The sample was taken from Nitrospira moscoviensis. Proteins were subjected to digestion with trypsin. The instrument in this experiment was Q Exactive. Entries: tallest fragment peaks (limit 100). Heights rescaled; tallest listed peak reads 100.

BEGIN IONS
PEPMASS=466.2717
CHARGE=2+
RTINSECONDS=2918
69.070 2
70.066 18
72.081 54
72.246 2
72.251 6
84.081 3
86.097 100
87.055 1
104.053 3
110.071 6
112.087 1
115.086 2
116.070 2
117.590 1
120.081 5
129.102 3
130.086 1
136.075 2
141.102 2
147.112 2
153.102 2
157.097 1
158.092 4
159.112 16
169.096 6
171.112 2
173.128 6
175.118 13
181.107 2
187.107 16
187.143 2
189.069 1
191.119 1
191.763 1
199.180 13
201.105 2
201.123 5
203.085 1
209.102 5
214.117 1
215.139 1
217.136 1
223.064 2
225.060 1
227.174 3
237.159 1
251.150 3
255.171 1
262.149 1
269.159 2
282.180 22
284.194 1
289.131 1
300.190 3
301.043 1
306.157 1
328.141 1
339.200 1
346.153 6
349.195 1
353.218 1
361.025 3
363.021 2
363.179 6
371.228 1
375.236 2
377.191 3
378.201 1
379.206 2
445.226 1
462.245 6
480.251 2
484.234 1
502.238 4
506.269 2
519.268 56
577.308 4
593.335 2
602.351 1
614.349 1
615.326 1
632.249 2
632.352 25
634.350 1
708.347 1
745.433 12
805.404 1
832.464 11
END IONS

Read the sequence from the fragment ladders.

A precursor at m/z 466.2717 with charge 2+ means a neutral mass of 930.529 Da.

Here is the y series, read from the C-terminus and starting from water plus a proton (19.018):
y1 175.118: +156.100 = R
y2 306.157: +131.039 = M
y3 363.179: +57.022 = G
y4 462.245: +99.066 = V
y5 519.268: +57.023 = G
y6 632.352: +113.084 = L/I
y7 745.433: +113.081 = L/I
y8 832.464: +87.031 = S
From the last y ion up to MH+: 99.07 = V

Here is the b series, read from the N-terminus and starting from a proton (1.007):
b2 187.107: +186.100 = a gap that may be S + V (this step gives no order)
b3 300.190: +113.083 = L/I

Calculated mass 930.532 Da; matched peptide VSLIGVGMR. These steps cannot tell L from I.

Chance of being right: 0.99
Peak labels:
72.081,immonium V
86.097,immonium L/I
104.053,immonium M
112.087,immonium R-NH3
129.102,internal GV-CO
157.097,internal GV
158.092,y1-NH3
159.112,a2
169.096,b2-H2O
171.112,internal IG
173.128,internal SL-CO
175.118,y1
187.107,b2
189.069,internal GM
199.180,internal LI-CO
201.123,internal SL
214.117,internal GVG
227.174,internal LI
282.180,b3-H2O
284.194,internal LIG
289.131,y2-NH3
300.190,b3
306.157,y2
346.153,y3-NH3
363.179,y3
371.228,internal SLIG
462.245,y4
502.238,y5-NH3
519.268,y5
615.326,y6-NH3
632.352,y6
745.433,y7
832.464,y8